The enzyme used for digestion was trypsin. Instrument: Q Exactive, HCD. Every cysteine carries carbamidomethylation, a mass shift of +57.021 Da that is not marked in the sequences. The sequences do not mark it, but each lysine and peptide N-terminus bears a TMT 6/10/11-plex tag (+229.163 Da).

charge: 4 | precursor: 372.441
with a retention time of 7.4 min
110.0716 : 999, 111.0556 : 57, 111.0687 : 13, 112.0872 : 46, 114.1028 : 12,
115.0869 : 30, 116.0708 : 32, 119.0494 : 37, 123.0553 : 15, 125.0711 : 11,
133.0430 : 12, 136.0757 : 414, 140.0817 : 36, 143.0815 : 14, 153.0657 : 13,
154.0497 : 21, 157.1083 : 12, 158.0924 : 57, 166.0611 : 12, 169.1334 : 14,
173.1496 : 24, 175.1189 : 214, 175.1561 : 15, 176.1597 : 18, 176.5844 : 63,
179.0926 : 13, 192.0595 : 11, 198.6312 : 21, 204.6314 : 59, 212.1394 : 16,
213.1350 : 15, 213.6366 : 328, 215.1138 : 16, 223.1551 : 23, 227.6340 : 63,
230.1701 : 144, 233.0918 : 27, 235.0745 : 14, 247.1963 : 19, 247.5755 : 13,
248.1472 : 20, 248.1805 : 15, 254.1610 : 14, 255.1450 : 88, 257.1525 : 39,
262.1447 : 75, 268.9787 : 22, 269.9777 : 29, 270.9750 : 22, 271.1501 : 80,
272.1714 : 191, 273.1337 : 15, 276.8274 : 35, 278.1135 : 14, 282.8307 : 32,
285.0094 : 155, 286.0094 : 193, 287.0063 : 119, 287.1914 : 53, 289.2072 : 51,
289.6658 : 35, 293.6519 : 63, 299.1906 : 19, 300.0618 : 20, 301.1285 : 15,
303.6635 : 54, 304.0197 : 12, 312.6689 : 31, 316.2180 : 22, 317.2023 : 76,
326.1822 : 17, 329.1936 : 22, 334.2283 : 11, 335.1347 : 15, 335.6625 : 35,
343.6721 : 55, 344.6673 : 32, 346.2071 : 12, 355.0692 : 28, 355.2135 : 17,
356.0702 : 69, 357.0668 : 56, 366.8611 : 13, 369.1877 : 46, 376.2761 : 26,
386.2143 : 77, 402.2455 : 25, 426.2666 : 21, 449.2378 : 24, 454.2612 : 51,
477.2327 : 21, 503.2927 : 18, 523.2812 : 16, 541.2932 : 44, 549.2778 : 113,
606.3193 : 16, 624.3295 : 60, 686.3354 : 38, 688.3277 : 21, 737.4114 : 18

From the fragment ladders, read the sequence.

For the precursor at m/z 372.441 in charge state 4+, the neutral mass is 1485.735 Da.

y ladder from the C-terminus, baseline water + proton = 19.018:
y1 175.1189: +156.1011 = R
y2 272.1714: +97.0525 = P
y3 386.2143: +114.0429 = N
y4 549.2778: +163.0635 = Y
y5 686.3354: +137.0576 = H
Gap between the last y ion and the whole peptide (MH+): 800.41 = a stretch of undetermined residues

b ladder, read from the N-terminal end, beginning with a proton (1.007):
b1 317.2023: +316.1950 = S with the terminal +229.16
b2 454.2612: +137.0589 = H
b3 541.2932: +87.0320 = S
b4 688.3277: +147.0345 = M(+15.99)

Between the cleavages of b 688.3277 and y 686.3354, by the precursor mass: 113.09 = L/I

The matched peptide reads SHSM(+15.99)IHYNPR and has a calculated mass of 1485.735 Da. The ladders do not distinguish L from I.

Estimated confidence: 0.99
Assigned peaks: 110.0716 immonium H | 112.0872 immonium R-NH3 | 136.0757 immonium Y | 157.1083 y1-H2O | 158.0924 y1-NH3 | 175.1189 y1 | 227.6340 b2(2+) | 230.1701 whole tag | 235.0745 internal SM(+15.99) | 254.1610 y2-H2O | 255.1450 y2-NH3 | 262.1447 b3-H2O(2+) | 271.1501 b3(2+) | 272.1714 y2 | 273.1337 internal HY-CO | 278.1135 internal YN | 289.2072 a1 | 301.1285 internal HY | 317.2023 b1 | 335.6625 b4-H2O(2+) | 343.6721 y5(2+) | 344.6673 b4(2+) | 369.1877 y3-NH3 | 386.2143 y3 | 426.2666 a2 | 454.2612 b2 | 523.2812 b3-H2O | 541.2932 b3 | 549.2778 y4 | 624.3295 b4-CH4SO | 686.3354 y5 | 688.3277 b4 | 737.4114 b5-CH4SO